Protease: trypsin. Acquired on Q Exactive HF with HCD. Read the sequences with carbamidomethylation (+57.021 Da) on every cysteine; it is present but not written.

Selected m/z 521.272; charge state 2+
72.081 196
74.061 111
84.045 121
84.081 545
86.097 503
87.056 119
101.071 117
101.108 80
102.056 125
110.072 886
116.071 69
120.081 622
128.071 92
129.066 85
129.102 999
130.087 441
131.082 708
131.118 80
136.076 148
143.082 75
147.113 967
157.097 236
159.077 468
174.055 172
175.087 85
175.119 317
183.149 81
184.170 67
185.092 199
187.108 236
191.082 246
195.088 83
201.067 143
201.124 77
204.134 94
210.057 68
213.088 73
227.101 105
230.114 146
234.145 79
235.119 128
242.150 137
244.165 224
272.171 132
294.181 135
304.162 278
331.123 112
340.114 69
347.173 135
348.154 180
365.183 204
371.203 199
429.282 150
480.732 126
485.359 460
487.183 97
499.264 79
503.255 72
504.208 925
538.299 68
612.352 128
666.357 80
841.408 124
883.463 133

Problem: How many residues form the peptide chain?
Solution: Its length is 10 residues.

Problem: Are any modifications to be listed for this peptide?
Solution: No reportable modification.

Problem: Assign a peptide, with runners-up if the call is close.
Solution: SAGDVIQHSK
Probability: 99%
Next best: none in contention

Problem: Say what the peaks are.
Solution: 129.102 (y1-H2O), 147.113 (y1), 110.072 (immonium H), 131.082 (a2), 84.081 (immonium K-NH3), 86.097 (immonium L/I), 159.077 (b2), 130.087 (y1-NH3), 371.203 (y3), 72.081 (immonium V), 883.463 (y8), 612.352 (y5), 84.045 (immonium Q-NH3), 101.071 (immonium Q), 331.123 (b4), 101.108 (immonium K), 499.264 (y4), 234.145 (y2)